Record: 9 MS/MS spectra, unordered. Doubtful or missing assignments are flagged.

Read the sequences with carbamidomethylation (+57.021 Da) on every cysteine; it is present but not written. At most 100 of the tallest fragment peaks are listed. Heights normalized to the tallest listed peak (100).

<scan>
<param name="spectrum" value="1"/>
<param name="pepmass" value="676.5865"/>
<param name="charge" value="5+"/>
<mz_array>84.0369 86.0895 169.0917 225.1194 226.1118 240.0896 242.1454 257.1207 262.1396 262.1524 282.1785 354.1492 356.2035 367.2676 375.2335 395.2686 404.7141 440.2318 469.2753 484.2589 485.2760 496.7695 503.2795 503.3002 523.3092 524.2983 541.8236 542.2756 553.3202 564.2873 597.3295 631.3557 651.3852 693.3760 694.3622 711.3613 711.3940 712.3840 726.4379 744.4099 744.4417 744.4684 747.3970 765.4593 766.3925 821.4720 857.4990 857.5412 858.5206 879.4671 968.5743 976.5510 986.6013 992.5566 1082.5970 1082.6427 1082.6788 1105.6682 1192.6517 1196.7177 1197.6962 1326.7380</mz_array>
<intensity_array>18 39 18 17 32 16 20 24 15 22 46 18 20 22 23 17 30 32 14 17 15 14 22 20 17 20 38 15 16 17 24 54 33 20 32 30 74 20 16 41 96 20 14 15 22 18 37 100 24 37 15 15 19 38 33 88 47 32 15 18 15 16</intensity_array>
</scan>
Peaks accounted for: 262.1524 (y2); 375.2335 (y3); 395.2686 (internal PALL); 469.2753 (b4); 485.2760 (y4-H2O); 503.3002 (y4); 541.8236 (y9²⁺); 597.3295 (b5); 631.3557 (y5); 651.3852 (internal PALLQQ); 693.3760 (b6-H2O); 694.3622 (b6-NH3); 711.3940 (b6); 726.4379 (y6-H2O); 744.4417 (y6); 747.3970 (y13-NH3²⁺); 857.5412 (y7); 879.4671 (b8); 968.5743 (y8-NH3); 992.5566 (b9); 1082.6427 (y9)
Peptide matches: {"QVIQQNPALLPALLQQLGQENPQLLQQISR": "90%"}
Modifications: none
Bond coverage: 12 of 29
Species: Homo sapiens

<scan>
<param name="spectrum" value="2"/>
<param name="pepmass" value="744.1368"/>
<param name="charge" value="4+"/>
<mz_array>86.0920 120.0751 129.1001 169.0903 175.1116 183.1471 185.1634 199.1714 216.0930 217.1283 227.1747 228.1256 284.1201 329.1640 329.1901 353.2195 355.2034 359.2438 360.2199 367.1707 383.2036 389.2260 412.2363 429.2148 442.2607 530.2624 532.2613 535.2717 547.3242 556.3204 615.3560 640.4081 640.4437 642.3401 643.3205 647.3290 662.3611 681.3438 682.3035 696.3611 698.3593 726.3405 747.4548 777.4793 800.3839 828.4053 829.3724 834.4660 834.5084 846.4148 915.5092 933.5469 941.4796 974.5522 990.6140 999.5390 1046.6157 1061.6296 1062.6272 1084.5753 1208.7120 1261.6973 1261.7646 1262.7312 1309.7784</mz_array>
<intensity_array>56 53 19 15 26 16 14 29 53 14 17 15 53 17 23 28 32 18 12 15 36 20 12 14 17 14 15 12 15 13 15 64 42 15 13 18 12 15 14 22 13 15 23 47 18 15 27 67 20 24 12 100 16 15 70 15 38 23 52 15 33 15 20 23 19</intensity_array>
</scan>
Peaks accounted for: 353.2195 (internal PAIA); 359.2438 (y3); 530.2624 (internal PADVF); 640.4081 (y6); 682.3035 (b7-NH3); 777.4793 (y7); 828.4053 (b8-H2O); 829.3724 (b8-NH3); 846.4148 (b8); 933.5469 (y9); 941.4796 (b9-H2O); 1061.6296 (y11); 1208.7120 (y12)
Peptide matches: {"TNTPADVFIVFTDNETFAGGVHPAIALR": "90%"}
Modifications: none
Bond coverage: 7 of 27
Species: Homo sapiens

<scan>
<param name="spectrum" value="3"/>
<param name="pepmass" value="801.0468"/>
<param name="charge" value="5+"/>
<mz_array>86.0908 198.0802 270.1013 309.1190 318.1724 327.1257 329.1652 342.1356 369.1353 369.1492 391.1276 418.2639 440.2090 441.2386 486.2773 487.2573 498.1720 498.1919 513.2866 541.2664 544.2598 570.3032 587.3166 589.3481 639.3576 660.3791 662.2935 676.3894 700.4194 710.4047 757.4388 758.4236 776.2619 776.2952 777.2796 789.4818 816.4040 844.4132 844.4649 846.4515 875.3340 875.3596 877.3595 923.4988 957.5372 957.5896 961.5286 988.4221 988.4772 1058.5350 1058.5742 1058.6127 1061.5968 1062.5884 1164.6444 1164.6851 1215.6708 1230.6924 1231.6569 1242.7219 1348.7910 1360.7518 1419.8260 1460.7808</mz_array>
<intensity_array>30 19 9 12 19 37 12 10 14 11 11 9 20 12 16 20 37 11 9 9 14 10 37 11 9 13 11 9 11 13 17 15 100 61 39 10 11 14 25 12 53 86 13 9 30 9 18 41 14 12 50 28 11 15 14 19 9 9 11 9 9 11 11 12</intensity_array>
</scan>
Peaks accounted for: 589.3481 (y5); 639.3576 (b12²⁺); 676.3894 (y6); 710.4047 (b14²⁺); 758.4236 (b15-NH3²⁺); 789.4818 (y7); 923.4988 (b8); 961.5286 (y9); 1058.5742 (y10); 1164.6444 (b11); 1348.7910 (b13); 1419.8260 (b14)
Peptide matches: {"IAQLRPEDLAGLAALQELDVSNLSLQALPGDLSGLFPR": "60%"}

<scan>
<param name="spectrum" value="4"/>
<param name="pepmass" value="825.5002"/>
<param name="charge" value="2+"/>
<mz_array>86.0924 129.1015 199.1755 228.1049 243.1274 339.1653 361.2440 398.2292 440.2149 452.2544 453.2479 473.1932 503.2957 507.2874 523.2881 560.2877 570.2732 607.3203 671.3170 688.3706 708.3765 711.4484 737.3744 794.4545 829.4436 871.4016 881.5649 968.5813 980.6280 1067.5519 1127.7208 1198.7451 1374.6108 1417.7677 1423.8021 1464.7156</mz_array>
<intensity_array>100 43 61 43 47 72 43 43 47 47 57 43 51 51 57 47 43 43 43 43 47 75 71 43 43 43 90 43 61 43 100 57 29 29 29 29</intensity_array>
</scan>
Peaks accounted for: 339.1653 (b4); 452.2544 (b5); 523.2881 (b6); 711.4484 (y6); 881.5649 (y8); 980.6280 (y9); 1198.7451 (y11)
Peptide matches: {"(pyro)-QGVALAFVGLQVPVLR": "90%"}
Modifications: cyclisation to pyroglutamate on the N-terminus
Bond coverage: 6 of 15
Species: Homo sapiens

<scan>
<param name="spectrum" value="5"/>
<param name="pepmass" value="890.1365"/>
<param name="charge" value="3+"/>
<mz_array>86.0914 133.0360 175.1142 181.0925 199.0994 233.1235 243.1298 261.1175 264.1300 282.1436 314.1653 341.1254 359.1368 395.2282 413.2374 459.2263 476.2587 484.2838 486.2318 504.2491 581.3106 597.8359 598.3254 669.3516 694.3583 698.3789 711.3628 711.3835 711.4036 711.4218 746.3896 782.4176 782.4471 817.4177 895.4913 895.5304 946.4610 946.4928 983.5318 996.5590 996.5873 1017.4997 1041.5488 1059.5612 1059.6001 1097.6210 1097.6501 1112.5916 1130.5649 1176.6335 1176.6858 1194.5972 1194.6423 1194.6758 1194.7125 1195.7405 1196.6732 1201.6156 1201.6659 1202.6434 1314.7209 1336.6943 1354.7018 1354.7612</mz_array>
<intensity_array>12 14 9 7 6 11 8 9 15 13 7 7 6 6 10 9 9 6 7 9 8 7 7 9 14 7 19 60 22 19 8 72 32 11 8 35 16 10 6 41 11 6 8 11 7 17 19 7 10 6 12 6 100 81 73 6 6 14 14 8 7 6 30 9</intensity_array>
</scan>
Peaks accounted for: 486.2318 (b5-H2O); 504.2491 (b5); 597.8359 (y10²⁺); 694.3583 (y5-NH3); 711.3835 (y5); 746.3896 (b7); 782.4176 (y6); 817.4177 (b8); 895.4913 (y7); 946.4610 (b9); 996.5590 (y8); 1041.5488 (b10-H2O); 1059.5612 (b10); 1097.6210 (y9); 1130.5649 (b11); 1176.6335 (y10-H2O); 1194.6423 (y10); 1201.6156 (b12); 1314.7209 (b13); 1336.6943 (y11-H2O); 1354.7018 (y11)
Peptide matches: {"FGEGLLEAELAALCPTTLAPYYLR": "90%"}
Modifications: only the fixed ones
Bond coverage: 14 of 23
Species: Homo sapiens

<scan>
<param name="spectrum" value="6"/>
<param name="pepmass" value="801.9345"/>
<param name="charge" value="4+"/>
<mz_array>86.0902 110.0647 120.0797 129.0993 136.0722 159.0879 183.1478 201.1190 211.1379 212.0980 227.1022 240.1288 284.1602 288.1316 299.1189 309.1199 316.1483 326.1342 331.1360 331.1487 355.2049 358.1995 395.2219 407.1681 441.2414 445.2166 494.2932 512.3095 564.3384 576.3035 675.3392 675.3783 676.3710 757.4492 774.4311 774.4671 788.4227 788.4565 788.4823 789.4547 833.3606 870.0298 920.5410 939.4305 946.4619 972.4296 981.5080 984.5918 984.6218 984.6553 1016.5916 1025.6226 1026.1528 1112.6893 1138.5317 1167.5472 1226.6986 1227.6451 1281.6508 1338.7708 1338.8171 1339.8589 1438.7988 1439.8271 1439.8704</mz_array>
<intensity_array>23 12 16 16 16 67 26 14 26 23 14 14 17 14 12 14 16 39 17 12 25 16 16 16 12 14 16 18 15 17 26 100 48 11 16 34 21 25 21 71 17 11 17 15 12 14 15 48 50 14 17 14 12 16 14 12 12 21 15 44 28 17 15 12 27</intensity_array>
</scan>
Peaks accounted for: 120.0797 (immonium F); 920.5410 (y16²⁺); 984.5918 (y8); 1016.5916 (y18-H2O²⁺); 1112.6893 (y9); 1338.7708 (y11); 1439.8271 (y12)
Peptide matches: {"ATWESNYFGVPLTTVVTPEKPIPIFIER": "60%"}

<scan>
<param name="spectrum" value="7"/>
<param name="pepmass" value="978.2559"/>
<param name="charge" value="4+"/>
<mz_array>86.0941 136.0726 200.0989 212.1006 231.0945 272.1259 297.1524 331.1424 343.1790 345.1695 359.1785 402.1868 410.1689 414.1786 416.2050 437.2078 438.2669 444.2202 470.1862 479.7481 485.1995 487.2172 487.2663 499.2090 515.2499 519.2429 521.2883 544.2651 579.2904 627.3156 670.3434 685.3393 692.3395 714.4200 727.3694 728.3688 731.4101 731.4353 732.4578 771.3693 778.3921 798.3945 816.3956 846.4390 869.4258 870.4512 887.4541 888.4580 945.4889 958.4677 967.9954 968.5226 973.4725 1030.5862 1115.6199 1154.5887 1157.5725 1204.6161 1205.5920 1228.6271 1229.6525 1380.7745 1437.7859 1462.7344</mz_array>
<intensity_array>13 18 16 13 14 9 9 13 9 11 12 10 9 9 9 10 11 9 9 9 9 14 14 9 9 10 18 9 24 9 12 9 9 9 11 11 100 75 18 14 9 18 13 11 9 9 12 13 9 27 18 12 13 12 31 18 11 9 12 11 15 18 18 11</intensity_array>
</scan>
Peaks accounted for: 86.0941 (immonium L/I); 272.1259 (internal EAA); 331.1424 (internal LCG); 402.1868 (b4); 521.2883 (y4); 731.4101 (y6); 798.3945 (b8-H2O); 816.3956 (b8); 846.4390 (y7); 869.4258 (b9-H2O); 958.4677 (b10); 967.9954 (y18²⁺); 1115.6199 (y10); 1157.5725 (b12); 1437.7859 (y13)
Peptide matches: {"ALCGLTEAAAQAAYLVGISDPNSQAGHQGLVDPIQFAR": "90%"}
Modifications: only the fixed ones
Bond coverage: 10 of 37
Species: Homo sapiens

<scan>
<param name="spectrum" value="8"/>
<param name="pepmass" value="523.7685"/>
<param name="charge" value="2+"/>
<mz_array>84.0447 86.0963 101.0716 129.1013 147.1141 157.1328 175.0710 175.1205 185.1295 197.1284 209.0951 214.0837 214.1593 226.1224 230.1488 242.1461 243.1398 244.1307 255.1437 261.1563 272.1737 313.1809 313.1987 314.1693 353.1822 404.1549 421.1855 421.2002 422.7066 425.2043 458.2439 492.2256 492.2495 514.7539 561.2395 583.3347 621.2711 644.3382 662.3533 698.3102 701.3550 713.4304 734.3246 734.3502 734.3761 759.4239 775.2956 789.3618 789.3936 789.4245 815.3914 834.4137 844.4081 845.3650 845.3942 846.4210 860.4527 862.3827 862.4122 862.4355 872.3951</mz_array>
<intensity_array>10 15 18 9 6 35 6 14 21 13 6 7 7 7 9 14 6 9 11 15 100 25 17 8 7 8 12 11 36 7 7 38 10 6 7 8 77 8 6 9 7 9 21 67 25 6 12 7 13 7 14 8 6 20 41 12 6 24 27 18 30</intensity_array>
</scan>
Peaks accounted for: 84.0447 (immonium E-H2O); 86.0963 (immonium L/I); 101.0716 (immonium Q); 129.1013 (y1-H2O); 147.1141 (y1); 157.1328 (a2); 185.1295 (b2); 244.1307 (y2-NH3); 261.1563 (y2); 313.1809 (b3); 404.1549 (y3-NH3); 421.1855 (y3); 422.7066 (y7-H2O²⁺); 492.2256 (y4); 514.7539 (parent-H2O²⁺); 621.2711 (y5); 734.3502 (y6); 844.4081 (y7-H2O); 845.3942 (y7-NH3); 862.4122 (y7)
Peptide matches: {"ALQIEACNK": "99%"}
Modifications: only the fixed ones
Bond coverage: 7 of 8
Species: Homo sapiens

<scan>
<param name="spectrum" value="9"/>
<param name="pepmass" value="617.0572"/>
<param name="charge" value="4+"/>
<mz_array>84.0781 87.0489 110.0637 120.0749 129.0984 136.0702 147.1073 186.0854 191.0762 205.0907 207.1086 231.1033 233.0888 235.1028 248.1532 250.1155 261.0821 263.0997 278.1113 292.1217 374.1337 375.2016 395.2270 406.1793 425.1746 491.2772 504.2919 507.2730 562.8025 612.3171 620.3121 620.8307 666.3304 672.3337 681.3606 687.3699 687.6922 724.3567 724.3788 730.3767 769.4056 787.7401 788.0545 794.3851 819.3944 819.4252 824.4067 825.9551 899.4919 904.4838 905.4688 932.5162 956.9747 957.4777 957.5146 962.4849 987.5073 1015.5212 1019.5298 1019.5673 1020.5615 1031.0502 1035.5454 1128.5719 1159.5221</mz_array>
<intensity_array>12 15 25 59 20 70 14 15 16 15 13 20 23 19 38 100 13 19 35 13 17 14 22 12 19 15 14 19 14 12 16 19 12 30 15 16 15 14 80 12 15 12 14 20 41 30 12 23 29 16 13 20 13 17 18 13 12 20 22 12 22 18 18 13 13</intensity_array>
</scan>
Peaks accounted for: 250.1155 (a2); 261.0821 (b2-NH3); 278.1113 (b2); 375.2016 (internal LFN); 395.2270 (y3); 406.1793 (b3); 672.3337 (y5); 769.4056 (y12²⁺); 819.3944 (y6); 825.9551 (y13²⁺); 899.4919 (y14²⁺); 956.9747 (y15²⁺); 957.4777 (y15²⁺ M+1); 1019.5298 (y8)
Peptide matches: {"NYQFDFLRPQHSLFNYFTK": "99%"}
Modifications: none
Bond coverage: 10 of 18
Species: Homo sapiens

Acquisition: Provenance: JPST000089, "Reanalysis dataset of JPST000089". The sample is from Homo sapiens. For digestion, trypsin was used. Tandem mass spectra were obtained on TripleTOF 5600.